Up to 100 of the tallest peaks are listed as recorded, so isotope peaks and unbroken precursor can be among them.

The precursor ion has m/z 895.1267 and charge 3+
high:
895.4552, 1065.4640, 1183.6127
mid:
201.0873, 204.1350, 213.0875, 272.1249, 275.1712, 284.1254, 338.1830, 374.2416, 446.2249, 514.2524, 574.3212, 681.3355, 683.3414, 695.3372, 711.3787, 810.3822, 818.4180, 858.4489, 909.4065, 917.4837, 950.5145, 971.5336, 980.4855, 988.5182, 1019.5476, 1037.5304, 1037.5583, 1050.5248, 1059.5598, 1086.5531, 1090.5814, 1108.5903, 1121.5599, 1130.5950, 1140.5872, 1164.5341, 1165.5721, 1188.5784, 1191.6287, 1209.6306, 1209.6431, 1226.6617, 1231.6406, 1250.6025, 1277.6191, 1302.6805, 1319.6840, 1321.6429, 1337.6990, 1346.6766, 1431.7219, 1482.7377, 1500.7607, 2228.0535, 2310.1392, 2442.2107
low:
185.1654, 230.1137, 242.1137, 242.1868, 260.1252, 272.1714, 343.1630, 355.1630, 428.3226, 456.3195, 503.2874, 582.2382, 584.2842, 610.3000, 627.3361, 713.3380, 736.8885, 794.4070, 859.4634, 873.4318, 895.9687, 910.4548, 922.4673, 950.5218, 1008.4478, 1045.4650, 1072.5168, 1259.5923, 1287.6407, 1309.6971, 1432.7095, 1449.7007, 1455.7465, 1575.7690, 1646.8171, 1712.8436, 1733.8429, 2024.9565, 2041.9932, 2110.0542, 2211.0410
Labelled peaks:
y2 +GK 204.1350
y3 +A 275.1712
y4 +V 374.2416
y5 +E 503.2874
y6 +A 574.3212
y7 +H 711.3787
y8 +F 858.4489
y9 +I 971.5336
y10 +D 1086.5531
y11 +P 1183.6127
y12 +Y 1346.6766
y14 +TQ 1575.7690
y15 +A 1646.8171
y16 +S 1733.8429
y19 +GNH 2041.9932
y20 +W 2228.0535
y22 +TI 2442.2107
b2 +KL 242.1868
b4 +TI 456.3195
b8 950.5218
b9 +S 1037.5583
b10 +A 1108.5903
b11 +T 1209.6431
b12 +Q 1337.6990
b13 +Y 1500.7607
b15 +PD 1712.8436
b18 +IFH 2110.0542
b20 +AE 2310.1392
y19-NH3 2024.9565
y20-NH3 2211.0410
b9-H2O 1019.5476
b10-H2O 1090.5814
b11-H2O 1191.6287
b12-H2O 1319.6840
b13-H2O 1482.7377
a4 428.3226
a12 1309.6971
internal-AE 201.0873
internal-PD 213.0875
internal-TQ 230.1137
internal-SAT-H2O 242.1137
internal-SAT 260.1252
internal-PDIFH 610.3000
internal-PDIFHA 681.3355
Call: KLTIWGNHSATQYPDIFHAEVAGK
Confidence: 99%
Formula: C123H183N33O35
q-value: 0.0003
Source protein: Malate dehydrogenase (mdh1, A0ABY3Z0G5)
Protein positions: 181-204
Protein's organism: Streptomyces rimosus
Order not fixed by the main ion series: K1-L2, T3-I4, G6-H8, G23-K24

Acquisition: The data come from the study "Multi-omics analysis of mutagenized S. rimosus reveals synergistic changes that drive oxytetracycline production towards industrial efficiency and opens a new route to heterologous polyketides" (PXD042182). The sample was taken from Streptomyces rimosus subsp. rimosus. The proteins underwent trypsin digestion. Data acquired on Q Exactive HF. The software merged each recognised isotope cluster into one peak at charge 1.